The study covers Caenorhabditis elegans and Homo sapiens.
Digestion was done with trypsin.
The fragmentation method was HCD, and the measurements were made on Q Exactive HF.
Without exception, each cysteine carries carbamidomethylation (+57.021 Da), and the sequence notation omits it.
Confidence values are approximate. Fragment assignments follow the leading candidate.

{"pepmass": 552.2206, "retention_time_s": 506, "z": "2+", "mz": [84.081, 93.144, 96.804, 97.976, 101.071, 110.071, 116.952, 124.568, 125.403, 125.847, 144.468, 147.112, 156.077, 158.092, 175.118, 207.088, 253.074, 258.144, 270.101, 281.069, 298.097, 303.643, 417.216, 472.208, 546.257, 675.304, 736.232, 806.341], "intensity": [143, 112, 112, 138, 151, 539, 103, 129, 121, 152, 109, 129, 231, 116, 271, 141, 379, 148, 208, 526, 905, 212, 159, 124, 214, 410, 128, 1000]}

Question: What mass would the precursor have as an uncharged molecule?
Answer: 1102.427 Da. Working: subtract the proton mass 1.00728 from the m/z, then multiply by 2.

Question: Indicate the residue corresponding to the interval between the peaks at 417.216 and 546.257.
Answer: The step is 129.041; glutamate (E) has residue mass 129.043 and matches it.

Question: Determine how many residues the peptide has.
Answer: Length: 8 residues.

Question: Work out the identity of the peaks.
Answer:
* 175.118 = y1
* 417.216 = y3
* 546.257 = y4
* 675.304 = y5
* 806.341 = y6
* 472.208 = y7^2
* 298.097 = b2
* 158.092 = y1-NH3
* 270.101 = a2
* 101.071 = immonium Q
* 110.071 = immonium H

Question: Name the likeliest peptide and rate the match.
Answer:
  CHMEENQR (99%)

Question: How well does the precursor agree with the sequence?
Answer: Theoretical m/z 552.2215; mass error -1.6 ppm.